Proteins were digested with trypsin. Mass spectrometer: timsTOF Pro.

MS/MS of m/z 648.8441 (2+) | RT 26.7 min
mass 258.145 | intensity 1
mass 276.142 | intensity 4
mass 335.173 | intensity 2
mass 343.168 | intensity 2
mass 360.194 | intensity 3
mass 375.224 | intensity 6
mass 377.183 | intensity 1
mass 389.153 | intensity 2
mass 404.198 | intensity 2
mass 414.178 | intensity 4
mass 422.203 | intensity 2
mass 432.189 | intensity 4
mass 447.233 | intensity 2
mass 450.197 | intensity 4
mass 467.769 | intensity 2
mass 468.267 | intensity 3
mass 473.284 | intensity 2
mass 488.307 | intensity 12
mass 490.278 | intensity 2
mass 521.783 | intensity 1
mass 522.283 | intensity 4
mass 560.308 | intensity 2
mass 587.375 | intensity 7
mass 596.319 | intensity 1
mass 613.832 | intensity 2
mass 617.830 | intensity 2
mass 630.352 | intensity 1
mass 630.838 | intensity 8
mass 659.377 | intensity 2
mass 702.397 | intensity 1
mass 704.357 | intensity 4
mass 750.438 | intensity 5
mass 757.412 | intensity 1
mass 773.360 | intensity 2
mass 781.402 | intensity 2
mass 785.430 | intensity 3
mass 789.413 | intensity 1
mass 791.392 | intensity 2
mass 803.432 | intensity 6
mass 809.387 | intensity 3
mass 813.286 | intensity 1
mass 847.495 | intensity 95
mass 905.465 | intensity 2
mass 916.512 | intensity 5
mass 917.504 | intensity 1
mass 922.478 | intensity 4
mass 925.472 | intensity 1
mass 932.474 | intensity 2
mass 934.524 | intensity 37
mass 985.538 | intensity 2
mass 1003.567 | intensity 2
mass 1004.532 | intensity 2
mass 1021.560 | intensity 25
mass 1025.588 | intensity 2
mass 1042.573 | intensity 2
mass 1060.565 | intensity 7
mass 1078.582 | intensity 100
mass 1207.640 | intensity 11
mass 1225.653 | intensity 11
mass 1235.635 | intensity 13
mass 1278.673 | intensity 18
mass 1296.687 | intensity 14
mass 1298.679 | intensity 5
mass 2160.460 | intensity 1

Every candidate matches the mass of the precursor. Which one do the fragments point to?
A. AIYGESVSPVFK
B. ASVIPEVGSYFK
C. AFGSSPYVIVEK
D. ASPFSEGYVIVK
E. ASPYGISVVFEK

Candidate C: AFGSSPYVIVEK.

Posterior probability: 99%
Annotation:
y2-H2O	258.15
internal PYV	360.19
y3	375.22
a5	422.20
b5-H2O	432.19
b5	450.20
y8 2+	467.77
y4	488.31
y5	587.38
y6	750.44
b8	809.39
y7	847.50
y8-H2O	916.51
y8-NH3	917.50
b9	922.48
y8	934.52
y9-NH3	1004.53
y9	1021.56
y10-H2O	1060.57
y10	1078.58
y11-H2O	1207.64
y11	1225.65
prec	1296.69